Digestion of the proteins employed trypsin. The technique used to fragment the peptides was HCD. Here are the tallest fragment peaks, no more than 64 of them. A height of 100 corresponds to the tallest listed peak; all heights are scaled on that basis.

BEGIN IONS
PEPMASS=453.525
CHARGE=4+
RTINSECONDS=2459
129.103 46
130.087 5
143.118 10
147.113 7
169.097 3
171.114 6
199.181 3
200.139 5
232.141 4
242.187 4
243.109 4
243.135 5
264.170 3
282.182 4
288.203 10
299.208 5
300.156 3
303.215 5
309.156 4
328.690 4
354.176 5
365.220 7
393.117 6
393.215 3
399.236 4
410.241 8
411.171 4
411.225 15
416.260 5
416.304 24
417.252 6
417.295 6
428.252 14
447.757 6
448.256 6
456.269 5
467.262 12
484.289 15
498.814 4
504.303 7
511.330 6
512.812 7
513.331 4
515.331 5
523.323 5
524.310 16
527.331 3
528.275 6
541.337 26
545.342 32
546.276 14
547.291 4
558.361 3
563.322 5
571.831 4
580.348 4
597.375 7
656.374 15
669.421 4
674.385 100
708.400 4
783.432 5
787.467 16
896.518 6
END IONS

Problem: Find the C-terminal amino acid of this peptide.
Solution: K, that is, lysine.

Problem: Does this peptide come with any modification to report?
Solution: Negative.

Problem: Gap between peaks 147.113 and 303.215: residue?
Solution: A difference of 156.102 is observed; it matches arginine (R), residue mass 156.101.

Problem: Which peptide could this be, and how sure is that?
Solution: KGLELKQNLIEELRK, secure, 99%

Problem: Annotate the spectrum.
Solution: 129.103 is y1-18, 130.087 is y1-17, 143.118 is internal GL-28, 147.113 is y1, 169.097 is b2-17, 171.114 is internal GL, 200.139 is y3-17^2+, 242.187 is internal LK, 243.109 is internal QN, 243.135 is internal LE, 264.170 is y4-18^2+, 282.182 is b3-17, 299.208 is b3, 300.156 is internal GLE, 303.215 is y2, 328.690 is y5-18^2+, 399.236 is internal ELR, 410.241 is b4-18, 411.225 is b4-17, 428.252 is b4, 447.757 is b8-17^2+, 448.256 is b8-17^2+ M+1, 456.269 is b8^2+, 484.289 is internal LKQN, 504.303 is b9-17^2+, 512.812 is b9^2+, 523.323 is b5-18, 524.310 is b5-17, 527.331 is y4-18, 528.275 is internal EELR, 541.337 is b5, 545.342 is y4, 563.322 is y9-17^2+, 571.831 is y9^2+, 656.374 is y5-18, 674.385 is y5, 787.467 is y6

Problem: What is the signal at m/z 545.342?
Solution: The signal at m/z 545.342 is annotated y4: the last 4 residues (ELRK), charge 1+.

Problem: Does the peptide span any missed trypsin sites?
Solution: It contains 3, located after K1, K6 and R14.